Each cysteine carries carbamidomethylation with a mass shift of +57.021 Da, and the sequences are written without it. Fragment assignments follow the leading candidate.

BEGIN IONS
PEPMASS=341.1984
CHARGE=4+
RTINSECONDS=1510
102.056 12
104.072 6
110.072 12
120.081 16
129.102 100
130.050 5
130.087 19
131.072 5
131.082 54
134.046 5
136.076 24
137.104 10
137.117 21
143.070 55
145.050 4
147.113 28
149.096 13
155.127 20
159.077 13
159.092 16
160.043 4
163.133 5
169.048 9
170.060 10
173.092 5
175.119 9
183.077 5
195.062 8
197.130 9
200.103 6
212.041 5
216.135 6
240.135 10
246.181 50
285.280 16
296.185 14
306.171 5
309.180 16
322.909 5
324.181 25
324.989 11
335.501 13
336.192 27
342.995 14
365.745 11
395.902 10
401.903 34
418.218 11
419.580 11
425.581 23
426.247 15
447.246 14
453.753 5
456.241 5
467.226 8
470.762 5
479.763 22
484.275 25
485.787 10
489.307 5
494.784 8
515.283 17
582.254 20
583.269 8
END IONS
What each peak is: 147.113 y1, 246.181 y2, 489.307 y4, 365.745 y6^2, 494.784 y8^2, 401.903 y10^3, 425.581 y11^3, 159.077 b2, 129.102 y1-18, 130.087 y1-17, 485.787 y8-18^2, 131.082 a2, 102.056 imm(E)
Best candidate: SASKEELKKDVK (confidence 0.99)
Molecular formula: C58H104N16O21
Share of listed intensity explained: 37%
Protein match: Myosin light chain kinase, smooth muscle (MYLK, Q15746)
Protein's organism: Homo sapiens
Neutral mass: 1360.764 Da

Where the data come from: Species: Homo sapiens. The sample: material: prostate tissue, FFPE radical prostatectomy; extract: whole cell protein extract, FASP digest; method: super-SILAC spike-in, SAX fractionation, Q Exactive. Proteolysis was carried out with trypsin. Fragmentation: HCD.